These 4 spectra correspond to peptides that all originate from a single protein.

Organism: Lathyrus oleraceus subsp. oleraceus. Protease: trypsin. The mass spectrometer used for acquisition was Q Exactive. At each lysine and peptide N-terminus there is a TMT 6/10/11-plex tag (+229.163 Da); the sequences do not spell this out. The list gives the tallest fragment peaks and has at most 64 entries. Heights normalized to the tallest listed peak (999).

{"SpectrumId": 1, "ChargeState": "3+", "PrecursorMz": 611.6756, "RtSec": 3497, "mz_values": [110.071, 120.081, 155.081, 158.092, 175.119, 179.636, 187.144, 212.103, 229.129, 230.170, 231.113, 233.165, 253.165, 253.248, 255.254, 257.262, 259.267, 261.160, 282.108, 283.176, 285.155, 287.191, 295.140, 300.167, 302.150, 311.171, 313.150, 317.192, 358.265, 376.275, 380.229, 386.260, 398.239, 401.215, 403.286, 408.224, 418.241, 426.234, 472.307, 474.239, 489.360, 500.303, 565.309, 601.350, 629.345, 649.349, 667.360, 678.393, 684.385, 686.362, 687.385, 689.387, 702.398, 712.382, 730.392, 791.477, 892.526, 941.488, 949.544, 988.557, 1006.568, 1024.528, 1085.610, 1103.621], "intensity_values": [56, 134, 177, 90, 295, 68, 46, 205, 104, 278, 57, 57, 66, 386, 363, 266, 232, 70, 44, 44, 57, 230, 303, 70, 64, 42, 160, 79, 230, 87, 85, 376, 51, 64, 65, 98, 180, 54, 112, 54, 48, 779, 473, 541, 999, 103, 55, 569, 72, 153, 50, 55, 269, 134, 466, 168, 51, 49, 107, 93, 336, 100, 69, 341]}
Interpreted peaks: 175.119 is y1 +R, 317.192 is y3 +AA, 418.241 is y4 +T, 565.309 is y5 +F, 678.393 is y6 +L, 791.477 is y7 +I, 892.526 is y8 +T, 949.544 is y9 +G, 1006.568 is y10 +G, 1103.621 is y11 +P, 667.360 is y13²⁺ +ET, 287.191 is b1 +G, 386.260 is b2 +V, 500.303 is b3 +N, 629.345 is b4 +E, 730.392 is b5 +T, 941.488 is b8 +PGG, 158.092 is y1-NH3, 229.129 is y2-NH3, 300.167 is y3-NH3, 401.215 is y4-NH3, 988.557 is y10-H2O, 1085.610 is y11-H2O, 712.382 is b5-H2O, 1024.528 is b9-H2O, 358.265 is a2, 472.307 is a3, 601.350 is a4, 702.398 is a5, 155.081 is internal-PG, 212.103 is internal-PGG, 233.165 is internal-LF-CO, 261.160 is internal-LF, 313.150 is internal-TPGG, 426.234 is internal-PGGTI, 120.081 is imm(F), 230.170 is tag ion
Top candidate: GVNETPGGTILFTAAR 99%

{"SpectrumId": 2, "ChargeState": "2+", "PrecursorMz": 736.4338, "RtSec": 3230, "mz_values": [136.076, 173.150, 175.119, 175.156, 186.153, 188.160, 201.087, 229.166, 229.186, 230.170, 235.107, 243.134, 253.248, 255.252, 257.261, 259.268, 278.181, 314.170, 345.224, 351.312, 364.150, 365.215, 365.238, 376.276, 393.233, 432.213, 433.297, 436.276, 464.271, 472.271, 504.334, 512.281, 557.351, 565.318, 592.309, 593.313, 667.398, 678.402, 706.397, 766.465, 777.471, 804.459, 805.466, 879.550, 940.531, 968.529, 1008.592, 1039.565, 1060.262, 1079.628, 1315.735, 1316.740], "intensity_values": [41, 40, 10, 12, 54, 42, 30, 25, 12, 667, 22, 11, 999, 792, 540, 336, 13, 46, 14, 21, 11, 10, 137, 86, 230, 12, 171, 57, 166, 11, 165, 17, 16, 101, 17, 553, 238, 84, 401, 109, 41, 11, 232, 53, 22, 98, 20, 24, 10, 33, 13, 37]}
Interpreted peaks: 376.276 is y1 +K, 433.297 is y2 +G, 504.334 is y3 +A, 667.398 is y4 +Y, 766.465 is y5 +V, 879.550 is y6 +L, 1008.592 is y7 +E, 1079.628 is y8 +A, 393.233 is b1 +Y, 464.271 is b2 +A, 593.313 is b3 +E, 706.397 is b4 +L, 805.466 is b5 +V, 968.529 is b6 +Y, 1039.565 is b7 +A, 365.238 is a1, 436.276 is a2, 565.318 is a3, 678.402 is a4, 777.471 is a5, 940.531 is a6, 201.087 is internal-AE, 235.107 is internal-YA, 243.134 is internal-EL, 314.170 is internal-AEL, 136.076 is imm(Y), 230.170 is tag ion
Top candidate: YAELVYAGK 99%

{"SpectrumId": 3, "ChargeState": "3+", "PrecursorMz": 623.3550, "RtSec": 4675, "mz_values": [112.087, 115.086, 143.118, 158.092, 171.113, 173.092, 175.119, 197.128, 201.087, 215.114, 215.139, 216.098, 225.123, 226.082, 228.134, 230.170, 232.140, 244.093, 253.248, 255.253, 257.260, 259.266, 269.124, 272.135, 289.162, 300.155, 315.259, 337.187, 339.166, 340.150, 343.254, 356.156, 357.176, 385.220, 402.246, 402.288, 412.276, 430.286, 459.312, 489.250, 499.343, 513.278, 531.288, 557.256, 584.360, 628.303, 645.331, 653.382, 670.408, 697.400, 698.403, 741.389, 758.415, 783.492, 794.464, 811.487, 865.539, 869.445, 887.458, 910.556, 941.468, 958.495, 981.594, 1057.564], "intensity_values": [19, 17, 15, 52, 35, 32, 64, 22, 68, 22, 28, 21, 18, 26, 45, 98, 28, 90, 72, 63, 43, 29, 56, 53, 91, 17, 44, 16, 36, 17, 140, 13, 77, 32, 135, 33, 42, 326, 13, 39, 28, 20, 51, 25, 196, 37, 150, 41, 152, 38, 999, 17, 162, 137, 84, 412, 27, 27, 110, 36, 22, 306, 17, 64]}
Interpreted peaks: 175.119 is y1 +R, 232.140 is y2 +G, 289.162 is y3 +G, 402.246 is y4 +I, 531.288 is y5 +E, 645.331 is y6 +N, 758.415 is y7 +L, 887.458 is y8 +E, 958.495 is y9 +A, 1057.564 is y10 +V, 343.254 is b1 +L, 430.286 is b2 +S, 584.360 is b4 +PG, 698.403 is b5 +N, 811.487 is b6 +L, 910.556 is b7 +V, 981.594 is b8 +A, 158.092 is y1-NH3, 215.114 is y2-NH3, 272.135 is y3-NH3, 385.220 is y4-NH3, 513.278 is y5-H2O, 628.303 is y6-NH3, 741.389 is y7-NH3, 869.445 is y8-H2O, 941.468 is y9-NH3, 412.276 is b2-H2O, 794.464 is b6-NH3, 315.259 is a1, 402.288 is a2, 499.343 is a3, 670.408 is a5, 783.492 is a6, 143.118 is internal-VA-CO, 171.113 is internal-VA, 173.092 is internal-AE-CO, 201.087 is internal-AE, 216.098 is internal-NE-CO, 226.082 is internal-NE-H2O, 228.134 is internal-NL, 244.093 is internal-NE, 269.124 is internal-PGN, 300.155 is internal-VAE, 339.166 is internal-ELN-H2O, 356.156 is internal-SPGN, 357.176 is internal-ELN, 112.087 is imm(R-NH3), 230.170 is tag ion
Top candidate: LSPGNLVAELNEIGGR 99%

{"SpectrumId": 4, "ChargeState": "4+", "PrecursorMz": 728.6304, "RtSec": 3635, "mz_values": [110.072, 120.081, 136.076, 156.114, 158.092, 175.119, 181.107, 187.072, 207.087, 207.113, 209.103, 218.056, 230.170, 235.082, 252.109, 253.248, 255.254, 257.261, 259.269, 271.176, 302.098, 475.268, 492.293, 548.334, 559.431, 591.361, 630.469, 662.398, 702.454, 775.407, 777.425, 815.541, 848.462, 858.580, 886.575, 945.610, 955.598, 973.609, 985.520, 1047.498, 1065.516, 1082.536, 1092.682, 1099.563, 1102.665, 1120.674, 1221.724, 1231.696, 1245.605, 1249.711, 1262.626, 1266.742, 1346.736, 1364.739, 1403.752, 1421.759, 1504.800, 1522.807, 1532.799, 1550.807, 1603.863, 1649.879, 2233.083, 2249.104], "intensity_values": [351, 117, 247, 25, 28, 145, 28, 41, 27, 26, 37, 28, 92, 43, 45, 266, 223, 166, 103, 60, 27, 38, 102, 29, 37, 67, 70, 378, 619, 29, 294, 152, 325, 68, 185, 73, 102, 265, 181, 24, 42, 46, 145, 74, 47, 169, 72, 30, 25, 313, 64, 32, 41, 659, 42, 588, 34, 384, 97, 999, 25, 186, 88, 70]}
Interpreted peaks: 175.119 is y1 +R, 492.293 is y4 +GFI, 591.361 is y5 +V, 662.398 is y6 +A, 777.425 is y7 +D, 848.462 is y8 +A, 985.520 is y9 +H, 1099.563 is y10 +N, 1262.626 is y11 +Y, 702.454 is b2 +KD, 815.541 is b3 +I, 886.575 is b4 +A, 973.609 is b5 +S, 1120.674 is b6 +F, 1249.711 is b7 +E, 1364.739 is b8 +D, 1421.759 is b9 +G, 1550.807 is b10 +E, 1649.879 is b11 +V, 158.092 is y1-NH3, 271.176 is y2-NH3, 475.268 is y4-NH3, 1082.536 is y10-NH3, 1245.605 is y11-NH3, 955.598 is b5-H2O, 1102.665 is b6-H2O, 1231.696 is b7-H2O, 1346.736 is b8-H2O, 1403.752 is b9-H2O, 1532.799 is b10-H2O, 2233.083 is b16-NH3, 559.431 is a1, 858.580 is a4, 945.610 is a5, 1092.682 is a6, 1221.724 is a7, 1522.807 is a10, 181.107 is internal-HA-CO, 187.072 is internal-GE, 209.103 is internal-HA, 252.109 is internal-NH, 302.098 is internal-EDG, 110.072 is imm(H), 120.081 is imm(F), 136.076 is imm(Y), 230.170 is tag ion
Top candidate: KDIASFEDGEVYNHADAVGFIR 99%

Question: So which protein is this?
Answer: argininosuccinate synthase (KIW84_054050, A0A9D4WWL8, Pisum sativum).

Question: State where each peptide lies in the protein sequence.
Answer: LSPGNLVAELNEIGGR (316-331), GVNETPGGTILFTAAR (351-366), YAELVYAGK (388-396), KDIASFEDGEVYNHADAVGFIR (443-464).

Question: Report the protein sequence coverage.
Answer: The coverage comes to 63 of 480 residues, or 13%.